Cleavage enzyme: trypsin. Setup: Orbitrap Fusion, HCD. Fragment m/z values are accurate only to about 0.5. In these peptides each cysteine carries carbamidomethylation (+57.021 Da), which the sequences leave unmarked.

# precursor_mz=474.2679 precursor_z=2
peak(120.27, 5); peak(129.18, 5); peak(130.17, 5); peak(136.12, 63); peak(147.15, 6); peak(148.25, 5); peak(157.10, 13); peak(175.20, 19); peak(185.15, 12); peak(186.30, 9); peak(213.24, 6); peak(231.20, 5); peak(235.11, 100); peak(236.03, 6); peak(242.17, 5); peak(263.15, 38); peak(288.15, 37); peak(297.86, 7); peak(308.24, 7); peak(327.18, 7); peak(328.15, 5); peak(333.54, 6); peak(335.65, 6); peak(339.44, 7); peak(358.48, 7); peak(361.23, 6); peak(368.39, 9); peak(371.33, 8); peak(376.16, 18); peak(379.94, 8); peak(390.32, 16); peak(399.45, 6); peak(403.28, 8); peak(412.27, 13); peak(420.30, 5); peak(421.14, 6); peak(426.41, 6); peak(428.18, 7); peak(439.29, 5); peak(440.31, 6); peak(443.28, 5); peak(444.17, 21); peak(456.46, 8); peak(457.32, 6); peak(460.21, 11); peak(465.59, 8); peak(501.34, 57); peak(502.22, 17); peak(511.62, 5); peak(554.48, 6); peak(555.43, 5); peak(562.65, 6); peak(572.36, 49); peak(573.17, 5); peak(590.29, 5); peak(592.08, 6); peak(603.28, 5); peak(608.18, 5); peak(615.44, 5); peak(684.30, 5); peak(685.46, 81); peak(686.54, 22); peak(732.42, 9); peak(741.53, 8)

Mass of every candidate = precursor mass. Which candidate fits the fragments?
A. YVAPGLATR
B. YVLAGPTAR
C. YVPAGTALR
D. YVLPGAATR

B (YVLAGPTAR). The counts of b and y ions that match are 4 for A, 7 for B, 5 for C and 5 for D.

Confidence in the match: confident, 98%
Peak assignments:
- 175.20: y1
- 444.17: y4
- 501.34: y5
- 572.36: y6
- 685.46: y7
- 263.15: b2
- 376.16: b3
- 157.10: y1-H2O
- 235.11: a2
- 465.59: parent-H2O++
- 502.22: y5 iso1
- 573.17: y6 iso1
- 686.54: y7 iso1